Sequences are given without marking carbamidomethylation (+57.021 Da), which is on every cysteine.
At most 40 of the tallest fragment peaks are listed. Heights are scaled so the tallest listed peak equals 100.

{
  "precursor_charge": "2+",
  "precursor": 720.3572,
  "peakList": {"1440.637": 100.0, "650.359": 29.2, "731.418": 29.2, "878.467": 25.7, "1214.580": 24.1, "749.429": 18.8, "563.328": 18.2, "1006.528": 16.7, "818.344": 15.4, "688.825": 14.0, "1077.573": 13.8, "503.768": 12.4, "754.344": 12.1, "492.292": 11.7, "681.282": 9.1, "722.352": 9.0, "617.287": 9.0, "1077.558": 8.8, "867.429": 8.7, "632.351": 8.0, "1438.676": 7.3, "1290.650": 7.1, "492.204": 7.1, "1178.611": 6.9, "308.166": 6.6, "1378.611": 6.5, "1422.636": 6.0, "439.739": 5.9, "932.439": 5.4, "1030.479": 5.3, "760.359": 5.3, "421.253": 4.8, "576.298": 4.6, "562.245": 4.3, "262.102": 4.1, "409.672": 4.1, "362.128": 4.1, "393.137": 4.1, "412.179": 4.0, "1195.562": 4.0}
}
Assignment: AHVLAASVEQATEN - very strong
Modifications: none
Calculated mass: 1438.7052 Da
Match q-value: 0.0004
Observed mass: 1438.700 Da
Annotation: {"262.102": "y2 +EN", "562.245": "y5 +QAT", "308.166": "b3 +AHV", "421.253": "b4 +L", "492.292": "b5 +A", "563.328": "b6 +A", "650.359": "b7 +S", "749.429": "b8 +V", "878.467": "b9 +E", "439.739": "b9++", "1006.528": "b10 +Q", "503.768": "b10++", "1077.573": "b11 +A", "1178.611": "b12 +T", "1214.580": "y12-NH3", "632.351": "b7-H2O", "731.418": "b8-H2O"}

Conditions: Sample source (organism): Mus musculus. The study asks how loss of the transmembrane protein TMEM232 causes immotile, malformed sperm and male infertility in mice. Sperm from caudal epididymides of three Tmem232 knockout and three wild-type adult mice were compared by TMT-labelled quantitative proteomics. Protease used: trypsin. Measurements were performed with timsTOF Pro as the instrument. Fragment m/z values are singly charged equivalents where a charge could be assigned, and as recorded otherwise.